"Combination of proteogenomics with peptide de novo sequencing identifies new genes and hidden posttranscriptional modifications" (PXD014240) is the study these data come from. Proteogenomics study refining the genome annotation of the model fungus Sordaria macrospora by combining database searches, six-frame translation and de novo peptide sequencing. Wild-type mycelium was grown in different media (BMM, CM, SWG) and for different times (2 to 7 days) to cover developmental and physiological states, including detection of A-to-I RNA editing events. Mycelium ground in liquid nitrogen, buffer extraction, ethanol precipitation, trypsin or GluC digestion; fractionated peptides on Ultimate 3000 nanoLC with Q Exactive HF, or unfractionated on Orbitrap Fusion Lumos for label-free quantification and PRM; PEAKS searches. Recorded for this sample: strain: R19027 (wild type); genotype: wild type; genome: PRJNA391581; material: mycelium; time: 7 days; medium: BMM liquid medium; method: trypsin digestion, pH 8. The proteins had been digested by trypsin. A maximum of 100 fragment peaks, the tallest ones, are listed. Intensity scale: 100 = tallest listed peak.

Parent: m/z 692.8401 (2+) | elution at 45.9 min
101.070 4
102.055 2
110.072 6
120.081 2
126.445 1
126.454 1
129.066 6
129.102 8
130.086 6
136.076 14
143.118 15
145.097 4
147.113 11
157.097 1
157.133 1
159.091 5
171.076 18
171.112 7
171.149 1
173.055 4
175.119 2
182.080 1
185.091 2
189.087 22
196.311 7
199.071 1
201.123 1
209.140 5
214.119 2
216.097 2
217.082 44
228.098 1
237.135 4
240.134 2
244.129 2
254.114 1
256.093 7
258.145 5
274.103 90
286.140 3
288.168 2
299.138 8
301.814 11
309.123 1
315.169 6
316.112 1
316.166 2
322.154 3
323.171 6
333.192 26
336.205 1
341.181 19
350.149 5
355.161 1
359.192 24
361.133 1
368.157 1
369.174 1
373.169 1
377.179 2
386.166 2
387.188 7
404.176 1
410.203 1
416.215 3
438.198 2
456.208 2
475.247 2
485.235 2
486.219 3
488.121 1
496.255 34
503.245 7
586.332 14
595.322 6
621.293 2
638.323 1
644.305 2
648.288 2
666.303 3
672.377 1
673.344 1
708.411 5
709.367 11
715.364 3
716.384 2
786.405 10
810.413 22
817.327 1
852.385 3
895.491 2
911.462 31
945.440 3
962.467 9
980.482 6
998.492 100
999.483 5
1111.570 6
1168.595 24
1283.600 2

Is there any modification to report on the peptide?
No, none.

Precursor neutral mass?
The expression (m/z − 1.00728) × 2 evaluates to 1383.666 Da.

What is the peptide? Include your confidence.
TDGLSTTNVYWK (secure)

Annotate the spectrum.
129.102,y1-H2O
130.086,y1-NH3
136.076,immonium Y
143.118,int(GL-CO)
147.113,y1
159.091,immonium W
171.112,int(GL)
173.055,int(DG)
189.087,a2
199.071,b2-H2O
201.123,int(LS)
214.119,int(NV)
216.097,int(TN)
217.082,b2
240.134,int(GLS-H2O)
256.093,b3-H2O
258.145,int(GLS)
274.103,b3
286.140,int(DGL)
316.166,y2-NH3
322.154,int(YW-CO)
333.192,y2
350.149,int(YW)
359.192,a4
369.174,b4-H2O
373.169,int(DGLS)
377.179,int(NVY)
387.188,b4
404.176,int(STTN)
416.215,int(TTNV)
456.208,b5-H2O
496.255,y3
595.322,y4
709.367,y5
810.413,y6
911.462,y7
980.482,y8-H2O
998.492,y8
1111.570,y9
1168.595,y10

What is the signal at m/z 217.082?
mz=217.082; ion=b2; description=the first 2 residues (TD), charge 1+

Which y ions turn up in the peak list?
y1, y2, y3, y4, y5, y6, y7, y8, y9 and y10.

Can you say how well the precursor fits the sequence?
Against the calculated m/z of 692.8408, the error is -1.0 ppm.